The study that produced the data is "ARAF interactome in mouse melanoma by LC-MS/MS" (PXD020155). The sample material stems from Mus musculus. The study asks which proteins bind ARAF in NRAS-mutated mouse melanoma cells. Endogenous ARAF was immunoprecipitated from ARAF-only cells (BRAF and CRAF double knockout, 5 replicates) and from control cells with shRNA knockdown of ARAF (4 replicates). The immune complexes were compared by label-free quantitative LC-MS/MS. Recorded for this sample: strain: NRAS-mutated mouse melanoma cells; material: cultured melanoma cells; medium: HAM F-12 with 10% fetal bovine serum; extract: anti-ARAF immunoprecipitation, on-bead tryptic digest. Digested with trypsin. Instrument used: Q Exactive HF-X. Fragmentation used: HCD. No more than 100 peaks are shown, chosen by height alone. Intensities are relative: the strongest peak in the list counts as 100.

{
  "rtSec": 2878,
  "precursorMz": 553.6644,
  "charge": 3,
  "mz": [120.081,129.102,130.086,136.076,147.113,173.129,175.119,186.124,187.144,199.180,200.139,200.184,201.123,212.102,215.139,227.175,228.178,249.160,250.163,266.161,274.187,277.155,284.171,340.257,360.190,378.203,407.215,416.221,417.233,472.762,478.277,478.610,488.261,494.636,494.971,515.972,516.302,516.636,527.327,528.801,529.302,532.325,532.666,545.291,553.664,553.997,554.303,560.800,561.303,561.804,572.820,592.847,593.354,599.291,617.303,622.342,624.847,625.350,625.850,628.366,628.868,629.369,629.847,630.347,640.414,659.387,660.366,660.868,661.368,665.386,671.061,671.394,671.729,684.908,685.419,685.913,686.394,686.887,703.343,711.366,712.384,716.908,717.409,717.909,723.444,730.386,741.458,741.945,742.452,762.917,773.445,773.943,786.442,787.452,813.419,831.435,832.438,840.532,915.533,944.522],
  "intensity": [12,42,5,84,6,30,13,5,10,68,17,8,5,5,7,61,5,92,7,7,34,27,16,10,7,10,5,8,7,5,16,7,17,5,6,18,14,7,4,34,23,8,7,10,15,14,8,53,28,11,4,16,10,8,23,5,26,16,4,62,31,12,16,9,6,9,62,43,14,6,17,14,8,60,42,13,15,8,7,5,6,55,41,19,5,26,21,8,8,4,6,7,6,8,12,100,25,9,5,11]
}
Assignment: ILIAKPIM[+15.9949]FRGEVR (99%)
Modifications: oxidation on M8
Theoretical neutral mass: 1657.9702 Da
Error: +0.7 ppm
Share of listed intensity explained: 49%
Protein match: Ras GTPase-activating protein-binding protein 2 (G3bp2, P97379)
Protein's organism: Mus musculus
Stretches of unproven order: P6-E12
Peak annotations: 120.081 imm(F), 175.119 y1, 199.180 a2, 200.184 a2 13C, 227.175 b2, 228.178 b2 13C, 274.187 y2, 340.257 b3, 478.277 y12^3, 478.610 y12^3 13C, 515.972 y13^3, 516.302 y13^3 13C, 516.636 y13^3 13C2, 528.801 y9-CH4SO^2, 529.302 y9-CH4SO^2 13C, 553.664 p^3, 553.997 p^3 13C, 560.800 y9^2, 561.303 y9^2 13C, 561.804 y9^2 13C2, 592.847 y10-CH4SO^2, 624.847 y10^2, 625.350 y10^2 13C, 625.850 y10^2 13C2, 628.366 y11-CH4SO^2, 628.868 y11-CH4SO^2 13C, 629.369 y11-CH4SO^2 13C2, 660.366 y11^2, 660.868 y11^2 13C, 661.368 y11^2 13C2, 684.908 y12-CH4SO^2, 716.908 y12^2, 717.409 y12^2 13C, 717.909 y12^2 13C2, 773.445 y13^2, 773.943 y13^2 13C
Apparently also in the isolation window: YLTLEGFHK [z=2] - 147.113 y1, 277.155 b2, 284.171 y2, 378.203 b3, 488.261 y4, 617.303 y5, 730.386 y6, 831.435 y7, 944.522 y8